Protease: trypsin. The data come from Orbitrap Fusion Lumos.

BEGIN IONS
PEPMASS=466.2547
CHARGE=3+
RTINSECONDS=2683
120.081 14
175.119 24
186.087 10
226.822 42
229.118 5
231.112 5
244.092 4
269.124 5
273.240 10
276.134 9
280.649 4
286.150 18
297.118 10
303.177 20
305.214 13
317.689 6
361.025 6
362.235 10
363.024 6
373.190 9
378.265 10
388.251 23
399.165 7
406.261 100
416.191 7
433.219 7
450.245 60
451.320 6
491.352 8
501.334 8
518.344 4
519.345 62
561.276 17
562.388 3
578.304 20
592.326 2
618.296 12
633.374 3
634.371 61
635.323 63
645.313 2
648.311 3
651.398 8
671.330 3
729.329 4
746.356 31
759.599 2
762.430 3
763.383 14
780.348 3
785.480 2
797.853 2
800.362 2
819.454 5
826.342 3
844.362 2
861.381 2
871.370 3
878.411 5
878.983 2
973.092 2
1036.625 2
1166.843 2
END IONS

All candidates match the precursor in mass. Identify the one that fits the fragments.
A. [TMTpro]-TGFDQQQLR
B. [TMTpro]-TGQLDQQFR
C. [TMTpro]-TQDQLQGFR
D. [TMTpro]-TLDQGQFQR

(D)
Looking at matched b and y ions, we get 2 for A, 5 for B, 2 for C and 12 for D.

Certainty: 99%
Annotation: 120.081 imm F, 175.119 y1, 186.087 internal QG, 229.118 internal LD, 244.092 internal DQ, 276.134 internal QF, 286.150 y2-NH3, 303.177 y2, 305.214 tag ion, 378.265 a1, 406.261 b1, 433.219 y3-NH3, 450.245 y3, 491.352 a2, 501.334 b2-H2O, 519.345 b2, 561.276 y4-NH3, 578.304 y4, 618.296 y5-NH3, 634.371 b3, 635.323 y5, 746.356 y6-NH3, 762.430 b4, 763.383 y6, 819.454 b5, 861.381 y7-NH3, 878.411 y7